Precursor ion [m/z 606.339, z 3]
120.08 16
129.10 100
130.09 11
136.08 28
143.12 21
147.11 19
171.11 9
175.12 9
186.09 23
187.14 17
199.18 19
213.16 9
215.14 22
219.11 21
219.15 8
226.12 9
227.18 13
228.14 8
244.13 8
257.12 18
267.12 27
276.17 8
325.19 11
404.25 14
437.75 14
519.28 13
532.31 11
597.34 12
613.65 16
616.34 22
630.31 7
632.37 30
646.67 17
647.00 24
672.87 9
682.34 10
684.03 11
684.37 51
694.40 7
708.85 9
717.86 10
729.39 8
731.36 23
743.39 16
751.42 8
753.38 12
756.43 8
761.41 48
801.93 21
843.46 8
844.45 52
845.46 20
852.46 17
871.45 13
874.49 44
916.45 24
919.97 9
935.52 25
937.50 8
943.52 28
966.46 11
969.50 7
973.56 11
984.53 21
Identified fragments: 129.10 [y1-H2O], 130.09 [y1-NH3], 147.11 [y1], 187.14 [a2], 215.14 [b2], 404.25 [y3], 437.75 [y7^2], 519.28 [y4], 616.34 [b6], 632.37 [y5], 731.36 [b7], 743.39 [y6-H2O], 751.42 [y13^2], 761.41 [y6], 801.93 [y14^2], 843.46 [y15-H2O^2], 844.45 [b8], 852.46 [y15^2], 874.49 [y7], 943.52 [b9], 973.56 [y8]
Suggested sequence: LTTN(deam)KGDIVIELDKEK
P(correct): 90%
Mods: deamidation on N4
Molecular formula: C79H137N19O29
Matched intensity: 46%
Bond coverage: 12 of 15
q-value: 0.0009
Residues the ladder does not order: N4-G6, K14-E15

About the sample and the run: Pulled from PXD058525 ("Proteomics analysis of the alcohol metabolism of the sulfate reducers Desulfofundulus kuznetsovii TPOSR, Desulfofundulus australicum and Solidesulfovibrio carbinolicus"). Sample details: material: cells; genotype: wild type; treatment: electron donor: methanol; dose: 20 mM; medium: sulfate basal medium with cobalt and vitamin B12; time: mid-exponential phase. The digesting enzyme was trypsin. Precursors were fragmented using HCD; instrument: Orbitrap Exploris 480.